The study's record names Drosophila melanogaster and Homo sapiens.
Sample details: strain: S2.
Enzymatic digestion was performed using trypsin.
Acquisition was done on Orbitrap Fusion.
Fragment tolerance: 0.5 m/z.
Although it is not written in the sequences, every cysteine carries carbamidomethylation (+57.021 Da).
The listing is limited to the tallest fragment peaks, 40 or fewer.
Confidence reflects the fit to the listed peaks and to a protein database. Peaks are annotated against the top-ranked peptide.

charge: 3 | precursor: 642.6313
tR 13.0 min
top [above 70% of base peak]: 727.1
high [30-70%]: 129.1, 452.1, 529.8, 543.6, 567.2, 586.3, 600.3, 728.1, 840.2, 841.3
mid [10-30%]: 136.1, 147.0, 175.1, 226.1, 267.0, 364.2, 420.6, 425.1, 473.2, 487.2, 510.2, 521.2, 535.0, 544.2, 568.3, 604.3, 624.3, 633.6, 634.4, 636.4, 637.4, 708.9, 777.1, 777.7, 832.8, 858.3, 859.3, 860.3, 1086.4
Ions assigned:
- 136.1: imm. Y
- 175.1: y1
- 226.1: b2-H2O
- 364.2: y5²⁺
- 420.6: y6²⁺
- 452.1: y3
- 473.2: y11³⁺
- 487.2: b8²⁺
- 510.2: b4
- 543.6: b9²⁺
- 567.2: y4 or b5
- 600.3: b10²⁺
- 604.3: y14³⁺
- 708.9: y11²⁺
- 727.1: y5
- 728.1: y5 isotope
- 777.7: y12²⁺
- 832.8: y13-H2O²⁺
- 840.2: y6
- 841.3: y6 isotope
- 1086.4: b9
Rank 1: DKEHGKDYLLCDYNR
Conf.: 0.99
Elemental formula: C82H124N24O28S
Calculated monoisotopic mass: 1924.8738 Da
Share of listed intensity explained: 60%
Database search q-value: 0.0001
Taxon: Drosophila melanogaster
Precursor neutral mass: 1924.872 Da
Residues whose order the peaks leave open: K2-E3, G5-Y8, C11-D12, Y13-N14